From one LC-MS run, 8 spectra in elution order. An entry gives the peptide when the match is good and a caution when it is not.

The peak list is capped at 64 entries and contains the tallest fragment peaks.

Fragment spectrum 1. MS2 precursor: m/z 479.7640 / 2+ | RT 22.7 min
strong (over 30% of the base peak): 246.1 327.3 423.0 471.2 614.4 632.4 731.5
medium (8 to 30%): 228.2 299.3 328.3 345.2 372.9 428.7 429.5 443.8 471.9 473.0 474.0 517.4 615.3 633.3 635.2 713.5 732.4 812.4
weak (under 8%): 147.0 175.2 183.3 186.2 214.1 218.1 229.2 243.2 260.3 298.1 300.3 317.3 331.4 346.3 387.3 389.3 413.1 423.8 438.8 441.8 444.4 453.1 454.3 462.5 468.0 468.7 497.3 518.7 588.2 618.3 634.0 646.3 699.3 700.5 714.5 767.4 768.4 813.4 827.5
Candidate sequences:
  GGLVDDAAIK, probability 0.99
Precursor mass error: +0.4 ppm | Intensity explained: 55%
Labelled peaks: 632.4 (y6), 731.5 (y7), 471.2 (p-H2O 2+), 423.0 (y8 2+), 327.3 (b4), 633.3 (y6 isotope), 299.3 (a4), 228.2 (b3), 732.4 (y7 isotope), 812.4 (b9), 713.5 (y7-H2O), 517.4 (y5), 260.3 (y2), 331.4 (y3), 813.4 (b9 isotope), 827.5 (y8-NH3), 699.3 (b8), 243.2 (y2-NH3)

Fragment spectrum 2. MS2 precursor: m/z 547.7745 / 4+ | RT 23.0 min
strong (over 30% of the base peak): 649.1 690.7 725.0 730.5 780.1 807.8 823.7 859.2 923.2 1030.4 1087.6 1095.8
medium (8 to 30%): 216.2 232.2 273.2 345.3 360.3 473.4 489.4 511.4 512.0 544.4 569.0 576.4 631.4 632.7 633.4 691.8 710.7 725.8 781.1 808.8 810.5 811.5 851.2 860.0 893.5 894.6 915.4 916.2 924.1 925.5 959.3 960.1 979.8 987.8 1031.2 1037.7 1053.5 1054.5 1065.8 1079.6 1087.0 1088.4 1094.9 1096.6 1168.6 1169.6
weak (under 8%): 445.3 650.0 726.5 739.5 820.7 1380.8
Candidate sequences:
  VVGSESYADKDKDFSAQLTK, probability 0.90
Precursor mass error: -0.3 ppm | Intensity explained: 15%
Labelled peaks: 725.0 (y13-H2O 2+), 923.2 (y16 2+), 859.2 (y15 2+), 576.4 (b11 2+), 631.4 (b12-H2O 2+), 489.4 (y4), 1037.7 (y9)

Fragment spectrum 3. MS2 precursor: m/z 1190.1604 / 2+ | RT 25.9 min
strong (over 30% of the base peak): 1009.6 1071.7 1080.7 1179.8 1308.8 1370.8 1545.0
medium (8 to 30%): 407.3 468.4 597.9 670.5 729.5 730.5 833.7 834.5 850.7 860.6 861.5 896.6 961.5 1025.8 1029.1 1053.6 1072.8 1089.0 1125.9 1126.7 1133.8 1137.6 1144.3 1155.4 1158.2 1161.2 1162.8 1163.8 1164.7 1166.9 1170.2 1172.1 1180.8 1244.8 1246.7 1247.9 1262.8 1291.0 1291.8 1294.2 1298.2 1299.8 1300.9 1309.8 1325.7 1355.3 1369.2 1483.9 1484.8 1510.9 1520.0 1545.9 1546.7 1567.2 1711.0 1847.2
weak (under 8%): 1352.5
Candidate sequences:
  SKNPELKVIAVEPTGSPVLSEGK, probability 0.45
  SKNPEIKVIAVEPTGSPVLSEGK, probability 0.45
The sequence fits with Ile and with Leu.
Labelled peaks, assuming the first: 1308.8 (b12), 1071.7 (y11), 1370.8 (y14), 1080.7 (b10), 1179.8 (b11), 1009.6 (b9), 1299.8 (y13), 1483.9 (y15), 1309.8 (b12 isotope), 1180.8 (b11 isotope), 1162.8 (b11-NH3), 1025.8 (y20 2+), 1072.8 (y11 isotope), 1163.8 (b11-NH3 isotope), 1484.8 (y15 isotope), 1300.9 (y13 isotope), 1847.2 (b18), 729.5 (y7), 896.6 (b8), 1711.0 (y17), 1053.6 (y11-H2O)

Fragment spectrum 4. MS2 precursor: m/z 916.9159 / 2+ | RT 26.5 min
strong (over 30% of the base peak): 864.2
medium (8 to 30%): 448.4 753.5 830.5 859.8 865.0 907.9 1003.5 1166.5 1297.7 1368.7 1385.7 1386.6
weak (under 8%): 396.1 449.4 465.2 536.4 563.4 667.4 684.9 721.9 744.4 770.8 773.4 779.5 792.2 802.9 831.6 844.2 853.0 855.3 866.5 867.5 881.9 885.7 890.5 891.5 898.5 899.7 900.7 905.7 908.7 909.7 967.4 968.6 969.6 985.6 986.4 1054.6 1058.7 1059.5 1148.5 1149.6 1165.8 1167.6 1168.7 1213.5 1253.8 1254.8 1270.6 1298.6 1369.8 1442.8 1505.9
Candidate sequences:
  DIVHAMYHSSEDGPFK, probability 0.99
Precursor mass error: -1.5 ppm | Intensity explained: 51%
Labelled peaks: 1385.7 (b12), 753.5 (y13 2+), 448.4 (y4), 907.9 (p-H2O 2+), 1368.7 (y12), 1297.7 (y11), 1386.6 (b12 isotope), 1003.5 (y9), 1166.5 (y10), 859.8 (y15 2+), 830.5 (b7), 802.9 (y14 2+), 1505.9 (y13), 536.4 (b5), 866.5 (y8), 1167.6 (y10 isotope), 1270.6 (b11), 1298.6 (y11 isotope), 1369.8 (y12 isotope), 867.5 (y8 isotope), 967.4 (b8), 831.6 (b7 isotope), 465.2 (b4), 985.6 (y9-H2O), 563.4 (y5), 684.9 (y12 2+), 1148.5 (y10-H2O), 1442.8 (b13), 667.4 (b6), 1054.6 (b9), 449.4 (y4 isotope), 968.6 (b8 isotope), 779.5 (y7)

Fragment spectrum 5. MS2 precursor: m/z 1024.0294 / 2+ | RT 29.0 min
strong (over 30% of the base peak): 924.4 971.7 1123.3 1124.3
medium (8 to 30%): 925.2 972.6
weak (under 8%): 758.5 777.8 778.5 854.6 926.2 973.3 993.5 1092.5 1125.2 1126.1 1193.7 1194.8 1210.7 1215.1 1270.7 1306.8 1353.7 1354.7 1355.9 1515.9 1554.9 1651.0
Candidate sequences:
  LLAVGGDDITVTDNGVTSTAK, probability 0.90
Precursor mass error: -1.9 ppm | Intensity explained: 3%
Labelled peaks: 993.5 (y10), 1193.7 (y12), 1270.7 (b13), 1194.8 (y12 isotope)

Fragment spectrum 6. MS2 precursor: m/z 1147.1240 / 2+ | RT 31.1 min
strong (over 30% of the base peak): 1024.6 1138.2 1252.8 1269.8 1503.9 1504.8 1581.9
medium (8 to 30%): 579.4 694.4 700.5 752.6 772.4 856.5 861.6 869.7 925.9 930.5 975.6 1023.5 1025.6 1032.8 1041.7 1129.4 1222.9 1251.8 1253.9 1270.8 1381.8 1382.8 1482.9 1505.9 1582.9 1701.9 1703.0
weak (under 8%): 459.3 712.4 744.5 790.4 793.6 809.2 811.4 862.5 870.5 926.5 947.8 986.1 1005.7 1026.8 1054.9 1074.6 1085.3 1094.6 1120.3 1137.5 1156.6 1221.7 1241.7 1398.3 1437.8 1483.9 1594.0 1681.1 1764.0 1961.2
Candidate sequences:
  GAVVAAGSVVTEDIPAGVVAAGSPAK, probability 0.90
Precursor mass error: +0.4 ppm | Intensity explained: 56% | From protein: 2,3,4,5-tetrahydropyridine-2,6-dicarboxylate N-acetyltransferase (dapH, A0AAC9QU90) | Protein positions: 197-222
Labelled peaks: 1024.6 (y12), 1138.2 (p-H2O 2+), 1581.9 (y17), 1252.8 (y14), 1269.8 (b14), 1025.6 (y12 isotope), 1482.9 (y16), 1251.8 (b14-H2O), 1270.8 (b14 isotope), 1582.9 (y17 isotope), 1381.8 (y15), 694.4 (b9-H2O), 1253.9 (y14 isotope), 1023.5 (b12-H2O), 856.5 (y10), 1382.8 (y15 isotope), 700.5 (y8), 1041.7 (b12), 1156.6 (b13), 1483.9 (y16 isotope), 1594.0 (b18), 1437.8 (b16), 1764.0 (b20), 712.4 (b9), 1961.2 (b23-H2O), 793.6 (b10-H2O), 811.4 (b10), 1241.7 (a14), 459.3 (y5)

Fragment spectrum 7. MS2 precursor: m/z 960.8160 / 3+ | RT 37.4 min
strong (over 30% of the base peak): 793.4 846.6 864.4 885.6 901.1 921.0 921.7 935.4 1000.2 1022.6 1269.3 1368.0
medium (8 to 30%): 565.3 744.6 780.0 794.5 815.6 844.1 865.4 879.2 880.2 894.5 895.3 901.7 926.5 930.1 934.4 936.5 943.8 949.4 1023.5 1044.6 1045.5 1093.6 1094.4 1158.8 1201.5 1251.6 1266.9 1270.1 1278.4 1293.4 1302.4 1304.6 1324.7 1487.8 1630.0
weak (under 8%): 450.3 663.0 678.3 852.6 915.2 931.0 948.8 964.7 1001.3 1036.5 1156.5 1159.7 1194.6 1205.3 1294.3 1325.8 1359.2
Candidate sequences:
  ILVPM(ox)INEGIEVYAAGTASAADIDTAMK, probability 0.99
Precursor mass error: -1.2 ppm | Intensity explained: 72% | From protein: 3-hydroxybutyryl-CoA dehydrogenase (B2M23_01185, A0AAC9QR95) | Protein positions: 187-214
Labelled peaks: 921.0 (b18-H2O 2+), 864.4 (y8), 1000.2 (b20-H2O 2+), 1022.6 (y10), 935.4 (y9), 1269.3 (y25-H2O 2+), 793.4 (y7), 1368.0 (b27 2+), 885.6 (b17-H2O 2+), 1266.9 (b25 2+), 1293.4 (b26-H2O 2+), 815.6 (b15 2+), 1044.6 (b21 2+), 1158.8 (b23 2+), 865.4 (y8 isotope), 1023.5 (y10 isotope), 780.0 (b14 2+), 794.5 (y7 isotope), 1278.4 (y25 2+), 565.3 (y5), 1302.4 (b26 2+), 930.1 (b18 2+), 744.6 (b13 2+), 894.5 (b17 2+), 1324.7 (b12), 1093.6 (y11), 936.5 (y9 isotope), 844.1 (b16 2+), 926.5 (b8), 1304.6 (y14-H2O), 1251.6 (y13), 1487.8 (b13), 949.4 (y19 2+), 1094.4 (y11 isotope), 1630.0 (b15), 1156.5 (y23 2+), 964.7 (b19-H2O 2+), 450.3 (y4), 1194.6 (y12), 678.3 (y6), 663.0 (b12 2+), 1325.8 (b12 isotope)

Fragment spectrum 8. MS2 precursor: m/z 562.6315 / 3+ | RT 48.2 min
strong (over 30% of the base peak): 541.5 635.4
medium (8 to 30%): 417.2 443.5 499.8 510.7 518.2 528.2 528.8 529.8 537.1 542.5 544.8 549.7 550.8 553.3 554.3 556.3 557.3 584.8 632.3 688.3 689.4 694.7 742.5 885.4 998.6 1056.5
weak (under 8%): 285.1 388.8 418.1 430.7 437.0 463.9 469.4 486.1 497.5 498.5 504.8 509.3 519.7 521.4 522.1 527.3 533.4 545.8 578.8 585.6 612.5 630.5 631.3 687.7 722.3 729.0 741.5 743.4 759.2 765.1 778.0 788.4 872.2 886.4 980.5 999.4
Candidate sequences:
  VGATADDIAAIGITNQR, probability 0.99
Precursor mass error: -1.0 ppm | Intensity explained: 34% | From protein: Glycerol kinase (glpK, A0AAC9W3D5) | Protein positions: 67-83
Labelled peaks: 635.4 (b14 2+), 528.2 (b12 2+), 688.3 (y6), 499.8 (b11 2+), 885.4 (b10), 417.2 (y3), 518.2 (y4), 443.5 (b10 2+), 998.6 (b11), 584.8 (b13 2+), 1056.5 (y10), 528.8 (y10 2+), 631.3 (y5), 886.4 (b10 isotope), 999.4 (b11 isotope), 285.1 (y2-H2O)

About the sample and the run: The sample comes from Eubacterium limosum. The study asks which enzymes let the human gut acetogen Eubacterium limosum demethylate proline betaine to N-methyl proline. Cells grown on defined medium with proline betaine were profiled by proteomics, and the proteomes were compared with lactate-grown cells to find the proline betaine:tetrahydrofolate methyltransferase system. Sample conditions: strain: ATCC 8486; material: cells; medium: defined medium with 50 mM proline betaine; treatment: growth substrate proline betaine. Proteins were digested with trypsin. The instrument used was Orbitrap Fusion. Low-resolution MS/MS; allow 0.5 m/z on fragment masses.